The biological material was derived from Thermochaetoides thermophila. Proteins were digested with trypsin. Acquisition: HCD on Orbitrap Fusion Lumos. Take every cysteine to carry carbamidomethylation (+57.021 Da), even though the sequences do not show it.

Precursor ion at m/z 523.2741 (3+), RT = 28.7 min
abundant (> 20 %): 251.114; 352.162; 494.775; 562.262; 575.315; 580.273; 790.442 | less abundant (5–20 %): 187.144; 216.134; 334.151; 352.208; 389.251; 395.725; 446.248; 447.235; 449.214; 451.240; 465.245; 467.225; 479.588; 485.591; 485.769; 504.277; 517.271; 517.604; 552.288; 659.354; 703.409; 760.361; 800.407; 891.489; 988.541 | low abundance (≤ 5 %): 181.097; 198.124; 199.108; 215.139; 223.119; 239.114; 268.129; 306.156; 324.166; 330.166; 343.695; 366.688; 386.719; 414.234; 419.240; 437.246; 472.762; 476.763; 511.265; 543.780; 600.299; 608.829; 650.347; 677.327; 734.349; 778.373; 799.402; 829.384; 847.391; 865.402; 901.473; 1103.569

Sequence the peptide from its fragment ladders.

The precursor has m/z 523.2741 and charge 3+, which gives a neutral mass of 1566.800 Da.

y fragments, read from the C-terminus, starting with one water and one proton (19.018):
y ion 389.251: +370.233 = a stretch of undetermined residues
y ion 504.277: +115.026 = D
y ion 575.315: +71.038 = A
y ion 703.409: +128.094 = K
y ion 790.442: +87.033 = S
y ion 891.489: +101.047 = T
y ion 988.541: +97.052 = P
y ion 1103.569: +115.028 = D
From the last y ion to the whole peptide (MH+): 464.24 = a stretch of undetermined residues

b ladder (N-terminus first), start = proton (1.007):
b2 251.114: +250.107 = a gap that fits S + Y (order open)
b3 352.162: +101.048 = T
b4 465.245: +113.083 = L/I
b5 580.273: +115.028 = D
b6 677.327: +97.054 = P
b7 778.373: +101.046 = T
b8 865.402: +87.029 = S

Combined: [250.107 Da]TLDPTSKAD[370.233 Da]. These steps give only the mass of each gap. Mass does not tell L from I, so L stands for either.

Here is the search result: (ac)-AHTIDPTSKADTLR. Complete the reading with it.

250.107 = (ac)-AH (calculated 250.107)
370.233 = TLR (calculated 370.233)
The whole peptide comes to 1566.800 Da, against 1566.800 measured.

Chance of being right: 0.99
Fragment annotation: 494.775 (y9++) | 580.273 (b5) | 575.315 (y5) | 790.442 (y7) | 562.262 (b5-H2O) | 251.114 (b2) | 352.162 (b3) | 659.354 (y12++) | 389.251 (y3) | 485.769 (y9-H2O++) | 517.604 (precursor-H2O+++ M+1) | 504.277 (y4) | 703.409 (y6) | 891.489 (y8) | 517.271 (precursor-H2O+++) | 467.225 (int HTID) | 485.591 (y13+++) | 395.725 (y7++) | 216.134 (int SK) | 447.235 (b4-H2O) | 552.288 (y10++) | 988.541 (y9) | 187.144 (int TI-CO) | 446.248 (y8++) | 352.208 (y6++) | 334.151 (b3-H2O) | 760.361 (b7-H2O) | 465.245 (b4) | 199.108 (int PT) | 608.829 (y11++) | 239.114 (int HT) | 1103.569 (y10) | 223.119 (a2) | 650.347 (y12-H2O++) | 324.166 (a3) | 677.327 (b6) | 778.373 (b7) | 386.719 (y7-H2O++) | 600.299 (int PTSKAD) | 330.166 (int TID) | 215.139 (int TI) | 181.097 (int PT-H2O) | 437.246 (y8-H2O++) | 343.695 (y6-NH3++) | 414.234 (int PTSK) | 847.391 (b8-H2O) | 543.780 (y10-NH3++) | 865.402 (b8) | 198.124 (int SK-H2O)